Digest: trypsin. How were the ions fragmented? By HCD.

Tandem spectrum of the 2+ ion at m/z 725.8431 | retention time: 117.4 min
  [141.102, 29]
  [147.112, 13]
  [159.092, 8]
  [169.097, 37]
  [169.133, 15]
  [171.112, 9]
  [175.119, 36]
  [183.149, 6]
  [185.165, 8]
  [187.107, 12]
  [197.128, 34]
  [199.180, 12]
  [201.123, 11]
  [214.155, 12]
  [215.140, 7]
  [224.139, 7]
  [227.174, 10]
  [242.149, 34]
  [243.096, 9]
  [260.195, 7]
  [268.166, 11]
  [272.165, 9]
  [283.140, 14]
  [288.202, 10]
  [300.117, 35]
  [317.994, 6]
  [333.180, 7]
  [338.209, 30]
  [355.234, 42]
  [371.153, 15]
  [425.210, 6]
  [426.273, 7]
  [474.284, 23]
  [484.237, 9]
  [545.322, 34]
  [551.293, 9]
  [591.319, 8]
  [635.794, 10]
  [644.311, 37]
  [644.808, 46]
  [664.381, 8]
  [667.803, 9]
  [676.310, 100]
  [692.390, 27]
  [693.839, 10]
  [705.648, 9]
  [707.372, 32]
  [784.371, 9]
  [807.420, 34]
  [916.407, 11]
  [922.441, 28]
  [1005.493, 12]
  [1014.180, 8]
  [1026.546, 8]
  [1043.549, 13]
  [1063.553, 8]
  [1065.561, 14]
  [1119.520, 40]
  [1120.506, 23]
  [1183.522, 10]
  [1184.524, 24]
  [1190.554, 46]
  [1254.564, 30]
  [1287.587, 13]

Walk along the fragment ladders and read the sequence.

Taking the precursor at m/z 725.8431 with its charge of 2+, we get a neutral mass of 1449.672 Da.

y series from the C-terminal end, starting value H2O + H+ (19.018):
y1 175.119: +156.101 = R
y2 288.202: +113.083 = L/I
y3 474.284: +186.082 = W
y4 545.322: +71.038 = A
y5 692.390: +147.068 = F
y6 807.420: +115.030 = D
y7 922.441: +115.021 = D
y9 1183.522: +261.081 = possibly C(+57.02) + T, or M(+15.99) + N
y10 1254.564: +71.042 = A
MH+ - last y ion: 196.11 = possibly P + V

b ladder, read from the N-terminal end, beginning with a proton (1.007):
b2 197.128: +196.121 = possibly P + V
b3 268.166: +71.038 = A

Together the steps give (196.121 Da)A(261.081 Da)DDFAWLR, with each open stretch written as its mass. Leu and Ile weigh the same, so both are written L.

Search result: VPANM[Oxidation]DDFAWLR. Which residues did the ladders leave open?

196.121 Da is VP, whose residues add up to 196.121.
261.081 Da is NM[Oxidation], whose residues add up to 261.078.
Calculated mass 1449.671 Da; observed 1449.672 Da.

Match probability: 99%
Fragment ions:
159.092: W immonium
169.133: a2
175.119: y1
197.128: b2
268.166: b3
283.140: PAN internal
288.202: y2
474.284: y3
545.322: y4
644.311: y11-64^2
644.808: y11-64^2 iso1
667.803: y11-17^2
676.310: y11^2
692.390: y5
807.420: y6
922.441: y7
1119.520: y9-64
1183.522: y9
1190.554: y10-64
1254.564: y10